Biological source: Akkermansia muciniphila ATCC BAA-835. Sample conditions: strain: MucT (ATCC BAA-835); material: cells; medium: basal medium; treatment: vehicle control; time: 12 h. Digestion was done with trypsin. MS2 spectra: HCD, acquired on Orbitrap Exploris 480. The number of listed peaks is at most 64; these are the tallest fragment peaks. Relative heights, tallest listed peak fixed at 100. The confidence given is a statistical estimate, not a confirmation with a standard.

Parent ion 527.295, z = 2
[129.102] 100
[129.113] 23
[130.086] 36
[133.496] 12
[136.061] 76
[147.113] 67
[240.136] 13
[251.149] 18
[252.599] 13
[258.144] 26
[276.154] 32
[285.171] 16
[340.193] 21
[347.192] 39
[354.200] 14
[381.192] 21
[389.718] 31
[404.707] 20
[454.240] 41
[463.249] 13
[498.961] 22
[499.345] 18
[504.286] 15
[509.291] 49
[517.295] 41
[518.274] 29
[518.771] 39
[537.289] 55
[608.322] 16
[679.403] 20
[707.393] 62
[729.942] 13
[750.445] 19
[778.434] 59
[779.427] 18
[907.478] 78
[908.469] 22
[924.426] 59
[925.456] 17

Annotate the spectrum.
y1: 147.113
y2: 276.154
y3: 347.192
y5: 517.295
b4: 537.289
b5: 608.322
b6: 707.393
b6^2+: 354.200
b7: 778.434
b7^2+: 389.718
b8: 907.478
b8^2+: 454.240
y1-H2O: 129.102
y1-NH3: 130.086
y2-H2O: 258.144
a1: 129.113
a4: 509.291
a6: 679.403
p-NH3^2+: 518.771

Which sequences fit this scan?
RKHDAVAEK
How sure: very high, 99%